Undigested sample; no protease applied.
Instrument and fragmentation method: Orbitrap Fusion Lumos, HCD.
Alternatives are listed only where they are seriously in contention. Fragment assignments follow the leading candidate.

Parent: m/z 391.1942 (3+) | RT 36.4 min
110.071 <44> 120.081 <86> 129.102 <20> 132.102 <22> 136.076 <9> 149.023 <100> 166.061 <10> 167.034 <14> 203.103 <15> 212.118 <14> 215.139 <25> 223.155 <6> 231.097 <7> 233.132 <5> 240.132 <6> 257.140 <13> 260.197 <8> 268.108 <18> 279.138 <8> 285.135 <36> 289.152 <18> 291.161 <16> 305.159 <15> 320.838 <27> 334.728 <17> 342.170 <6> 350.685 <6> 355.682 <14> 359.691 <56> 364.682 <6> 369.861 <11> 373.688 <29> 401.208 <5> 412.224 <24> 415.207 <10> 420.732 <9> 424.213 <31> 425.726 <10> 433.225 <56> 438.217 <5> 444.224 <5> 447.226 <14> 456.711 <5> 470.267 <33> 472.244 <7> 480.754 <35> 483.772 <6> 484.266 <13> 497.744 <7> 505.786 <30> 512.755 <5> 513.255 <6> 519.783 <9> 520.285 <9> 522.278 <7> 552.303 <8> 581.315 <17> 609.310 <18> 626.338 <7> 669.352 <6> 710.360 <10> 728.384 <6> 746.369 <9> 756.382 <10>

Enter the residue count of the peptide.
Residues: 9.

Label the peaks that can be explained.
m/z 110.07: imm. H
m/z 120.08: imm. F
m/z 132.10: y1
m/z 215.14: y2-CH4SO
m/z 257.14: a2
m/z 279.14: y2
m/z 285.14: b2
m/z 342.17: y8^3
m/z 369.86: precursor-CH4SO^3
m/z 412.22: y7-CH4SO^2
m/z 438.22: b7-H2O^2
m/z 444.22: y7^2
m/z 447.23: b7^2
m/z 480.75: y8-CH4SO^2
m/z 512.76: y8^2
m/z 513.26: y8^2 M+1
m/z 522.28: int. HIRD
m/z 669.35: b5
m/z 710.36: y6-CH4SO
m/z 728.38: a6
m/z 756.38: b6

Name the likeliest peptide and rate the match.
  FHIRDSHM[Oxidation]L - 0.99